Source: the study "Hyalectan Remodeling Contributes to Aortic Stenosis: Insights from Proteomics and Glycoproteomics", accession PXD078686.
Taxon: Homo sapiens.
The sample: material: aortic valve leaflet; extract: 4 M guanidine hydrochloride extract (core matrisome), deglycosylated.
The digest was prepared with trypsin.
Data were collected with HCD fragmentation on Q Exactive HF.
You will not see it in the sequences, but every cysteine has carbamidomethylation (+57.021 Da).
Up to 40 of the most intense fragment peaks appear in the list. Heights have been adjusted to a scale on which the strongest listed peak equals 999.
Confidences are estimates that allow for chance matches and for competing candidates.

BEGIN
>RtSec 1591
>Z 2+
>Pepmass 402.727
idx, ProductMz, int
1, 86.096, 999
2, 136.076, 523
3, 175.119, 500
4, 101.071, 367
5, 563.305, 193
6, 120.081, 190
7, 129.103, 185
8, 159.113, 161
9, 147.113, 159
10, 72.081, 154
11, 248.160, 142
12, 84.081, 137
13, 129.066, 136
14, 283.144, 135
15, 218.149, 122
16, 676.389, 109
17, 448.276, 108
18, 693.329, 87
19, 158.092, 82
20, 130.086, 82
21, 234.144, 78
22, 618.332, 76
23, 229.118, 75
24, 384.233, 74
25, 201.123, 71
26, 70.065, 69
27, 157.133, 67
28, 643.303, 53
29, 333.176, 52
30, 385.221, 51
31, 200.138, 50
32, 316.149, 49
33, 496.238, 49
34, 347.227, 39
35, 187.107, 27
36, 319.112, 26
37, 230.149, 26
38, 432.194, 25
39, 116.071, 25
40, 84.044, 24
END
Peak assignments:
ion	m/z
L/I immonium	86.10
a_2	101.07
y_5	563.31
y_1-H2O	129.10
y_1	147.11
y_2	248.16
K-NH3 immonium	84.08
b_2	129.07
y_6	676.39
y_4	448.28
y_1-NH3	130.09
LD internal	229.12
SI internal	201.12
LDS internal	316.15
y_2-H2O	230.15
Best match: GALDSITK [99%]
Molecular formula: C34H61N9O13
Calculated mass: 803.4389 Da
Matched intensity: 51%
Bonds covered: 5 of 7
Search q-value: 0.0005
From protein: Laminin subunit beta-1 (LAMB1, P07942)
Position in protein: 1316-1323